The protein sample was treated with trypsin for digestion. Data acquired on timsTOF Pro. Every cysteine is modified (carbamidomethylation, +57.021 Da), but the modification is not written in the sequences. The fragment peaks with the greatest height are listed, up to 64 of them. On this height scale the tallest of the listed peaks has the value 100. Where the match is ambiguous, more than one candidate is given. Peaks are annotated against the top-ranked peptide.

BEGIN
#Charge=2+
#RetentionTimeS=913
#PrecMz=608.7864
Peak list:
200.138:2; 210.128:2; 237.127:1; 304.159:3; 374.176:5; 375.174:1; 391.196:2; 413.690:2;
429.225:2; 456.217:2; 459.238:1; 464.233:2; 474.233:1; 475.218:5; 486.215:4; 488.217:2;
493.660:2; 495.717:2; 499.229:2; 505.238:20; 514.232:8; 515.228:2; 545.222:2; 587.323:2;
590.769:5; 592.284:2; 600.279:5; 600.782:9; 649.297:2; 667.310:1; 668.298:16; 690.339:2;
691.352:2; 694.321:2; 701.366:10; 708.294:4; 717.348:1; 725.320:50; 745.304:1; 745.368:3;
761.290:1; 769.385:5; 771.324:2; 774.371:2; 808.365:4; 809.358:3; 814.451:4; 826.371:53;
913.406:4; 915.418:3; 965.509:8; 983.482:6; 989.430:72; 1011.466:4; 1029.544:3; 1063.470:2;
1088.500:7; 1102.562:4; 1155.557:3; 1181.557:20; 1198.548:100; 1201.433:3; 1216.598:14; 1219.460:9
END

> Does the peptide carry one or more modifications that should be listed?
No, there is none to report.

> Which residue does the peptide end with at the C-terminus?
Residue: arginine (R).

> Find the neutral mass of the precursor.
In daltons, 1215.558, from (m/z − 1.00728) × 2.

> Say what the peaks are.
304.159 (y_2), 505.238 (y_4), 668.298 (y_5), 725.320 (y_6), 826.371 (y_7), 413.690 (y_7++), 989.430 (y_8), 1088.500 (y_9), 391.196 (b_3), 913.406 (b_8), 488.217 (y_4-NH3), 708.294 (y_6-NH3), 808.365 (y_7-H2O), 486.215 (y_8-H2O++), 374.176 (b_3-NH3), 474.233 (b_4-H2O), 475.218 (b_4-NH3), 694.321 (b_6-H2O), 200.138 (a_2), 600.279 (prec-NH3++)

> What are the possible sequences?
QVYTGYSNER (99%)
Apparently also in the isolation window: STNTLNNQGIR [z=2] - 587.323 (y_5), 701.366 (y_6), 814.451 (y_7), 1029.544 (y_9)